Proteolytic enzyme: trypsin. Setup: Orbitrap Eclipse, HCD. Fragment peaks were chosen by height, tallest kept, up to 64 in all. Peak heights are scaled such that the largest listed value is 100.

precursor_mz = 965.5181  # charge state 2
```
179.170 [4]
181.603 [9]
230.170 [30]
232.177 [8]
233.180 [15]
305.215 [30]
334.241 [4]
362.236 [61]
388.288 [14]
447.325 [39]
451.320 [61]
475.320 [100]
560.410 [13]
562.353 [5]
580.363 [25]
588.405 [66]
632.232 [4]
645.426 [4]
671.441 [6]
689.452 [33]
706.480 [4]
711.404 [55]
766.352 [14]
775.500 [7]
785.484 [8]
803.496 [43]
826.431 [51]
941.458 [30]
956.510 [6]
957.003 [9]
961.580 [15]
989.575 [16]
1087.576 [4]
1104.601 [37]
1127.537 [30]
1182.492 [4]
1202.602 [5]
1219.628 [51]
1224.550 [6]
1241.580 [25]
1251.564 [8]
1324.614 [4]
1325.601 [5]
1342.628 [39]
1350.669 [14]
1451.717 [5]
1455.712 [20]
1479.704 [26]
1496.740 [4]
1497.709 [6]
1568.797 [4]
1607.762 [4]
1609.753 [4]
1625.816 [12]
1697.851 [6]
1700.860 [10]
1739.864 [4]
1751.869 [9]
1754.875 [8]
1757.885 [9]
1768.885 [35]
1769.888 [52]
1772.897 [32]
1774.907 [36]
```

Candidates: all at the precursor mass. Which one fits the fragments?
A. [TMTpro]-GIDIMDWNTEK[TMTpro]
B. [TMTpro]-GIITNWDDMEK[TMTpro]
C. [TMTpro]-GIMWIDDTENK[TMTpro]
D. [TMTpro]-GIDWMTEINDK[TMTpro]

The answer is B, [TMTpro]-GIITNWDDMEK[TMTpro]. Matched b and y fragment ions: 8 for A, 20 for B, 6 for C and 6 for D.

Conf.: secure, 99%
Annotation: 451.320 = y_1 +K[TMTpro], 580.363 = y_2 +E, 711.404 = y_3 +M, 826.431 = y_4 +D, 941.458 = y_5 +D, 1127.537 = y_6 +W, 1241.580 = y_7 +N, 1342.628 = y_8 +T, 1455.712 = y_9 +I, 1568.797 = y_10 +I, 362.236 = b_1 +[TMTpro]-G, 475.320 = b_2 +I, 588.405 = b_3 +I, 689.452 = b_4 +T, 803.496 = b_5 +N, 989.575 = b_6 +W, 1104.601 = b_7 +D, 1219.628 = b_8 +D, 1350.669 = b_9 +M, 1479.704 = b_10 +E, 562.353 = y_2-18, 1224.550 = y_7-17, 1324.614 = y_8-18, 1325.601 = y_8-17, 671.441 = b_4-18, 785.484 = b_5-18, 1087.576 = b_7-17, 1202.602 = b_8-17, 334.241 = a_1, 447.325 = a_2, 560.410 = a_3, 775.500 = a_5, 961.580 = a_6, 1451.717 = a_10, 956.510 = precursor-18^2, 957.003 = precursor-17^2, 305.215 = tag ion